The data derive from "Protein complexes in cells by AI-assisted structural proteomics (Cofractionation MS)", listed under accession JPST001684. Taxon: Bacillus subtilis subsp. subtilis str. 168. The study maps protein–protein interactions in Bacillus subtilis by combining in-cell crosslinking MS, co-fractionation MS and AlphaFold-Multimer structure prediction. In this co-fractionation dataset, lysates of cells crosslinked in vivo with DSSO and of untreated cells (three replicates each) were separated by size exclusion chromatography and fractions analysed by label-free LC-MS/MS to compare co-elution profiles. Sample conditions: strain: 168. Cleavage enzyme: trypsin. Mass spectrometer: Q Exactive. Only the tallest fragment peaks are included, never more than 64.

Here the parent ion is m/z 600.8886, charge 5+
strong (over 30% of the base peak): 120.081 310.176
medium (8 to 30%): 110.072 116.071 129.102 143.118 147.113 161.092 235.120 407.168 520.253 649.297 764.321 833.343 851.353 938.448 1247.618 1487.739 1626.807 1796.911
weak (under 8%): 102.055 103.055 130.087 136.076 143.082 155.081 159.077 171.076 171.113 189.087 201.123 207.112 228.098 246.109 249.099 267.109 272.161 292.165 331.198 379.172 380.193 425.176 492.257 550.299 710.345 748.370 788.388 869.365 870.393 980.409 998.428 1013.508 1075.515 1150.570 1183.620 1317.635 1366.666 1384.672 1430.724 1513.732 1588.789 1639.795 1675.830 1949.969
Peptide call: EASHIEDSFSTGLLEHPHYTRPADYK
ID confidence: 90%
Monoisotopic mass: 2999.4050 Da | Matched intensity: 75% | Bond coverage: 11 of 25 | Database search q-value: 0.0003 | Taxon: Bacillus subtilis | Precursor neutral mass: 2999.407 Da | Order not shown by the fragments: E1-H4, I5-S8, F9-T11, G12-L13, Y19-D24
Fragment assignments: 102.055: a1 | 110.072: imm. H | 120.081: imm. F | 129.102: y1-H2O | 130.087: y1-NH3 | 136.076: imm. Y | 143.118: internal GL-CO | 147.113: y1 | 159.077: internal AS | 161.092: internal ST-CO | 171.076: internal ST-H2O | 171.113: internal GL | 189.087: internal ST | 228.098: internal STG-H2O | 235.120: internal HP | 246.109: internal STG | 249.099: internal EH-H2O | 267.109: internal EH | 272.161: internal TGL | 292.165: y2-H2O | 310.176: y2 | 380.193: internal HIE | 407.168: b4-H2O | 425.176: b4 | 520.253: b5-H2O | 649.297: b6-H2O | 764.321: b7-H2O | 851.353: b8-H2O | 869.365: b8 | 998.428: b9-H2O | 1013.508: y8 | 1150.570: y9 | 1247.618: y10 | 1366.666: y11-H2O | 1384.672: y11 | 1513.732: y12 | 1626.807: y13 | 1796.911: y15